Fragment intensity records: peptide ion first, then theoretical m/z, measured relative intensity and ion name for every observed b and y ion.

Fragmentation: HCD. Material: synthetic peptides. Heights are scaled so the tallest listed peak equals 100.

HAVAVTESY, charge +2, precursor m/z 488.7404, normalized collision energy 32
182.081 100% (y1)
209.103 37% (b2)
269.113 72% (y2)
290.166 16% (b6 2+)
308.172 31% (b3)
354.687 1% (b7 2+)
379.209 61% (b4)
398.156 1% (y3)
398.203 1% (b8 2+)
478.277 60% (b5)
499.203 1% (y4)
579.325 23% (b6)
708.367 27% (b7)
795.400 9% (b8)

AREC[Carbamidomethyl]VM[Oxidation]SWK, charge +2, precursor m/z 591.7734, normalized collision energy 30
147.113 100% (y1)
228.146 12% (b2)
308.647 7% (b5 2+)
333.192 58% (y2)
357.188 4% (b3)
382.165 22% (b6 2+)
420.224 38% (y3)
425.681 12% (b7 2+)
517.219 12% (b4)
556.255 3% (y8 2+)
567.260 9% (y4)
616.287 44% (b5)
666.328 7% (y5)
763.323 65% (b6)
826.359 7% (y6)
850.355 96% (b7)
955.401 19% (y7)
1036.434 63% (b8)

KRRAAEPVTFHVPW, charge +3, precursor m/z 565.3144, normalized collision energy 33
205.097 11% (y1)
221.156 1% (b3 2+)
256.674 1% (b4 2+)
285.203 1% (b2)
292.193 1% (b5 2+)
302.150 100% (y2)
356.714 3% (b6 2+)
401.218 2% (y3)
405.241 1% (b7 2+)
454.775 1% (b8 2+)
505.299 3% (b9 2+)
538.277 1% (y4)
578.833 17% (b10 2+)
647.362 39% (b11 2+)
696.897 13% (b12 2+)
712.421 1% (b6)
908.542 1% (b8)
1156.659 1% (b10)

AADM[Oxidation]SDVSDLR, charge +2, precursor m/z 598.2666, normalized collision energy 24
143.081 13% (b2)
175.119 10% (y1)
258.108 22% (b3)
288.203 49% (y2)
403.230 11% (y3)
405.144 24% (b4)
469.716 15% (y8 2+)
490.262 51% (y4)
492.176 9% (b5)
527.229 100% (y9 2+)
562.748 25% (y10 2+)
589.330 11% (y5)
607.203 12% (b6)
704.357 27% (y6)
706.271 15% (b7)
791.389 52% (y7)
793.303 2% (b8)
908.330 9% (b9)
938.425 13% (y8)
1021.414 2% (b10)
1053.452 16% (y9)
1124.489 1% (y10)

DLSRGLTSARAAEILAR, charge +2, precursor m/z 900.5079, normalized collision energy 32
175.119 78% (y1)
229.118 12% (b2)
246.156 11% (y2)
316.150 5% (b3)
359.240 8% (y3)
472.251 21% (b4)
472.324 47% (y4)
529.291 7% (b10 2+)
601.367 5% (y5)
636.375 3% (y12 2+)
642.357 7% (b6)
672.404 10% (y6)
721.392 8% (b14 2+)
742.936 9% (y14 2+)
743.441 24% (y7)
777.934 19% (b15 2+)
786.452 6% (y15 2+)
813.452 64% (b16 2+)
830.437 4% (b8)
842.995 100% (y16 2+)
901.474 9% (b9)

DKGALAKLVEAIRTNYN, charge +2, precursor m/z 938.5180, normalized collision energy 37
133.061 100% (y1)
244.129 17% (b2)
301.151 21% (b3)
372.188 51% (b4)
485.272 25% (b5)
556.309 15% (b6)
851.437 26% (y7)
980.480 38% (y8)
1079.548 65% (y9)
1192.632 61% (y10)
1320.727 28% (y11)
1391.764 25% (y12)